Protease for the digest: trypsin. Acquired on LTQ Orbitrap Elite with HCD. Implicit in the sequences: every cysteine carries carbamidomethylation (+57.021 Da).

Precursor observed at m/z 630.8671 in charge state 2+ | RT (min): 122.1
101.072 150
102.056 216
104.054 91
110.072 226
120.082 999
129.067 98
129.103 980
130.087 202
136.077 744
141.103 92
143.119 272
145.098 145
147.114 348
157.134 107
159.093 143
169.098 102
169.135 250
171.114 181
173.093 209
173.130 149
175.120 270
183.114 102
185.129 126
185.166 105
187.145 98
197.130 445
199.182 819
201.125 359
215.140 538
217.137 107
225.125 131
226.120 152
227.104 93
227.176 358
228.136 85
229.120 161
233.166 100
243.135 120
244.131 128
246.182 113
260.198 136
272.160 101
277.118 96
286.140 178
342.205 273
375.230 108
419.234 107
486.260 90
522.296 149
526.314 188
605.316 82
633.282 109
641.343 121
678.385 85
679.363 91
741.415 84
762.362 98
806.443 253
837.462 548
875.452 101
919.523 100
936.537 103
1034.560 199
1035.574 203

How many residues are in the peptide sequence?
The peptide has 12 residues.

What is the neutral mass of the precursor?
With 1.00728 as the proton mass, (m/z − 1.00728) × 2 = 1259.720 Da.

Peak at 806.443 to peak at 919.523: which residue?
Observed difference: 113.080. Matching residue: leucine or isoleucine (L/I). Residue mass: 113.084.

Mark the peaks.
147.114: y1
246.182: y2
375.230: y3
522.296: y4
678.385: y6
806.443: y8
919.523: y9
1034.560: y10
227.176: b2
342.205: b3
129.103: y1-H2O
130.087: y1-NH3
199.182: a2
228.136: AGV internal
286.140: DIG internal
102.056: immonium E
120.082: immonium F

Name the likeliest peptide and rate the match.
1) ILDIGAGVFEVK (0.99)

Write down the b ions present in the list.
b2 and b3.

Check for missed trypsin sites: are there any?
Zero missed sites.

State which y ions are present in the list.
y1, y2, y3, y4, y6, y8, y9 and y10.

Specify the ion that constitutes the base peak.
For m/z 120.082, the assignment is immonium F: the immonium ion of phenylalanine.